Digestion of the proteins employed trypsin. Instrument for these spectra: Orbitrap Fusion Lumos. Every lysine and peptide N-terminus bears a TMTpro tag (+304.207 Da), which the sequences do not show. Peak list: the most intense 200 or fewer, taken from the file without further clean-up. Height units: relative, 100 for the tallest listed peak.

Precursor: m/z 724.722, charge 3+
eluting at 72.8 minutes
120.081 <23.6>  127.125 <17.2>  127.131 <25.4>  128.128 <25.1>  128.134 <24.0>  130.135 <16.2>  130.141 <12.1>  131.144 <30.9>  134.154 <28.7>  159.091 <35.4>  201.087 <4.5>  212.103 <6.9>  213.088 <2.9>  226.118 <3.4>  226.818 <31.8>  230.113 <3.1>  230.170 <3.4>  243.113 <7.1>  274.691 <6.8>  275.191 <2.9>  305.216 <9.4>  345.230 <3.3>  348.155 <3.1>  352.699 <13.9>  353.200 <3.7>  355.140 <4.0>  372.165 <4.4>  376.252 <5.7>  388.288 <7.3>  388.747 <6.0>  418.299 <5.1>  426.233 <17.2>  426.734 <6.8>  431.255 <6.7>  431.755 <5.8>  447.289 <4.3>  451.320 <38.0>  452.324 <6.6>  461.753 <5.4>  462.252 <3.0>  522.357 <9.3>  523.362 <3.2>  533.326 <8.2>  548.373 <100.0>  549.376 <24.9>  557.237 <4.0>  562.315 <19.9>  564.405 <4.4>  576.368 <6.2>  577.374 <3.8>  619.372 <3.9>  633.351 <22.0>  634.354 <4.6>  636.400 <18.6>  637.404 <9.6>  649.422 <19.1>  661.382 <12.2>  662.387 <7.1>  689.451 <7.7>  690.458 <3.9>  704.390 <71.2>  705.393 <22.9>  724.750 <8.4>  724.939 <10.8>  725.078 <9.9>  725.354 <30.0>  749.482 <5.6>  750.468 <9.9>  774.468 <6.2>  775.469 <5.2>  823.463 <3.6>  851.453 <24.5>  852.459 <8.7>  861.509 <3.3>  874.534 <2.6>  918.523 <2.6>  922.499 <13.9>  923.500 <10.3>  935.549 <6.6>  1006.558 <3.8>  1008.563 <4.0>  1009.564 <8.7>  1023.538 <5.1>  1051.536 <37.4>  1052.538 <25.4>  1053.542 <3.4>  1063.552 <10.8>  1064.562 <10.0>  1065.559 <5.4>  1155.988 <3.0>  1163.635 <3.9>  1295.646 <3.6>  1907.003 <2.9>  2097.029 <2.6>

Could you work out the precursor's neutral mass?
Neutral mass = 3 × (m/z − 1.00728) = 2171.144 Da.

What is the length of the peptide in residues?
Peptide length = 15 residues.

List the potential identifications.
  AADAAFAEWGQTTPK (secure, 99%)

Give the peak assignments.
[(120.081, "imm(F)"), (127.125, "tag reporter"), (127.131, "tag reporter"), (128.128, "tag reporter"), (128.134, "tag reporter"), (130.135, "tag reporter"), (130.141, "tag reporter"), (131.144, "tag reporter"), (134.154, "tag reporter"), (159.091, "imm(W)"), (201.087, "int AE"), (212.103, "int QT-H2O"), (230.113, "int QT"), (274.691, "y2++"), (275.191, "y2++ isotope"), (305.216, "whole tag"), (348.155, "int FAE"), (372.165, "int WGQ"), (376.252, "b1"), (431.255, "y5-NH3++"), (431.755, "y5-NH3++ isotope"), (447.289, "b2"), (451.320, "y1"), (452.324, "y1 isotope"), (548.373, "y2"), (549.376, "y2 isotope"), (562.315, "b3"), (633.351, "b4"), (634.354, "b4 isotope"), (649.422, "y3"), (704.390, "b5"), (705.393, "b5 isotope"), (750.468, "y4"), (823.463, "a6"), (851.453, "b6"), (852.459, "b6 isotope"), (861.509, "y5-NH3"), (918.523, "y6-NH3"), (922.499, "b7"), (923.500, "b7 isotope"), (935.549, "y6"), (1023.538, "a8"), (1051.536, "b8"), (1052.538, "b8 isotope"), (1053.542, "b8 2nd isotope")]